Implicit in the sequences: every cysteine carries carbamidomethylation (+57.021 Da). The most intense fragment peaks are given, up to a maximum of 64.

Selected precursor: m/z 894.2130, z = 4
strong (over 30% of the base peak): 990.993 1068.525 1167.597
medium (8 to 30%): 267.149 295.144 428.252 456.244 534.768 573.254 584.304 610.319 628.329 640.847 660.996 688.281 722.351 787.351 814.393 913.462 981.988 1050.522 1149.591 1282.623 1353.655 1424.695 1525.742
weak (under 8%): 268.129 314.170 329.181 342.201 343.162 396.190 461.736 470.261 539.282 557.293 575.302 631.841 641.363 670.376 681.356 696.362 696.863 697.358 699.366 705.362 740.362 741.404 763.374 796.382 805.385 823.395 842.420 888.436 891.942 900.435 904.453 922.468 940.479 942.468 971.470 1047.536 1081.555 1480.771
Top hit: FFTSGTVTVQVLEAIPTSGLTAADVPALVDTCHR
Confidence in the match: near certain, 99%
PTMs: only the fixed ones; Molecular formula: C158H253N41O51S; Calculated mass: 3572.8185 Da; Share of listed intensity explained: 77%; Bond coverage: 21 of 33; Protein: 1-acyl-sn-glycerol-3-phosphate acyltransferase beta (AGPAT2, O15120); Protein positions: 217-250; Protein's organism: Homo sapiens; Neutral mass: 3572.823 Da; Residues whose order the peaks leave open: S4-V7, T8-V9, L12-A14, S18-L20, T31-R34
Fragment assignments: {"1068.525": "b_10", "990.993": "y_19^2", "1167.597": "b_11", "584.304": "y_10^2", "534.768": "y_9^2", "267.149": "a_2", "1353.655": "y_12", "688.281": "y_5", "1525.742": "y_14", "1282.623": "y_11", "573.254": "y_4", "1424.695": "y_13", "787.351": "y_6", "428.252": "VTVQ internal", "295.144": "b_2", "456.244": "PTSGL internal", "660.996": "y_19^3", "1050.522": "b_10-H2O", "981.988": "y_19-H2O^2", "1149.591": "b_11-H2O", "314.170": "LEA internal", "557.293": "PTSGLT internal", "922.468": "b_9-H2O", "900.435": "y_7", "891.942": "y_17^2", "575.302": "y_10-H2O^2", "740.362": "b_7", "823.395": "b_8-H2O", "396.190": "b_3", "470.261": "QVLE internal", "342.201": "VLE internal", "971.470": "y_8", "329.181": "TVQ internal", "343.162": "PTSG internal", "1047.536": "y_20^2", "763.374": "y_14^2", "942.468": "y_18^2", "940.479": "b_9", "1480.771": "b_14"}

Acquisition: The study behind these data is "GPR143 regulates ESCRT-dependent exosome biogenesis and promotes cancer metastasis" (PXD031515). Species: Homo sapiens. The experiment used Q Exactive as its mass spectrometer.